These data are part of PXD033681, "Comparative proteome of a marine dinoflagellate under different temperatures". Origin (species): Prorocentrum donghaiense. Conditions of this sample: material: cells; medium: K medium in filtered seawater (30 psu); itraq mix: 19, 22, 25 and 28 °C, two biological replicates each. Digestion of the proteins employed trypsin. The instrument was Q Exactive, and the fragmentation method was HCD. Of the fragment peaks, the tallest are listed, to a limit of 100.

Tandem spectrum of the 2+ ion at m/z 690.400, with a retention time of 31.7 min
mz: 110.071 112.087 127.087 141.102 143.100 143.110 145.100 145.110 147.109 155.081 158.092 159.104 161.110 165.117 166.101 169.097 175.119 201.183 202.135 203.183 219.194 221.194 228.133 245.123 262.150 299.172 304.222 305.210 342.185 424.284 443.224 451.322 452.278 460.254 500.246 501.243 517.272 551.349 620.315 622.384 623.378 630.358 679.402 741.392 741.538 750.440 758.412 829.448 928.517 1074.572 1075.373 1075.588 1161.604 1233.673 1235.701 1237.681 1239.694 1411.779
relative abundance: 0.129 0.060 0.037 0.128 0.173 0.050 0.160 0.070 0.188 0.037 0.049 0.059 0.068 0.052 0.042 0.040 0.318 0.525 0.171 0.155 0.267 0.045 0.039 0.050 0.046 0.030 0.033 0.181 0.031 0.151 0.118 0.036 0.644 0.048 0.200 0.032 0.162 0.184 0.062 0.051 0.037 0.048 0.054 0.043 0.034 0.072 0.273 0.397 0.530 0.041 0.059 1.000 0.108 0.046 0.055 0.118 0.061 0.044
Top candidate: (+304.21)-FVAGAIGPTSR - secure
Formula: C55[13C]7H102N17[15N]O17
Calculated monoisotopic mass: 1378.7876 Da
Intensity explained: 48%
Bonds covered: 9 of 10
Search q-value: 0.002
Precursor neutral mass: 1378.785 Da
Residues the ladder does not order: P8-T9
Matched peaks:
y1	175.119
y2	262.150
y4	460.254
y5	517.272
y6	630.358
y8	758.412
y9	829.448
y10	928.517
b1	452.278
b2	551.349
b3	622.384
b4	679.402
b5	750.440
y1-NH3	158.092
y2-NH3	245.123
y4-NH3	443.224
y5-NH3	500.246
y8-NH3	741.392
a1	424.284
internal GP-CO	127.087
internal GP	155.081
internal VAG	228.133
internal VAGA	299.172
immonium R-NH3	112.087
cleaved tag	305.210